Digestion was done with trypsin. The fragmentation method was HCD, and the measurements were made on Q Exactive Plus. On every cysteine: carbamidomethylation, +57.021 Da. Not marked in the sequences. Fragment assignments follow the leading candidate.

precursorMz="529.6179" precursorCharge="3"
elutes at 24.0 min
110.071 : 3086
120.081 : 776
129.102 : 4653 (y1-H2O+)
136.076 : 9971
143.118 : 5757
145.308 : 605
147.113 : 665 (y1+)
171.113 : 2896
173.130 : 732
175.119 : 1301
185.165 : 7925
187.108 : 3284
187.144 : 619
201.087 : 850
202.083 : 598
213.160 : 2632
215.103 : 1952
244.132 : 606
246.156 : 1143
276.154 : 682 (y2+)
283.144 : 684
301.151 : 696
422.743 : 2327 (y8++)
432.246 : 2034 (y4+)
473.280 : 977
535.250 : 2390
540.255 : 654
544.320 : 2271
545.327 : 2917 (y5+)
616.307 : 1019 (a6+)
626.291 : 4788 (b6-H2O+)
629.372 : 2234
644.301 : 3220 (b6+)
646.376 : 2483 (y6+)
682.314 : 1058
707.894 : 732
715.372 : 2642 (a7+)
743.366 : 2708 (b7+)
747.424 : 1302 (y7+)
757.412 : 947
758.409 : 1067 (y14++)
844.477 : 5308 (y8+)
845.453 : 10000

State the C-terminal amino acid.
Lysine, i.e. K.

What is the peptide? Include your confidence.
ARDEATVPTTIGVEK, 99%

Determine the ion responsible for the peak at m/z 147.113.
The peak at m/z 147.113 is y1+: the last residue (K), charge 1+.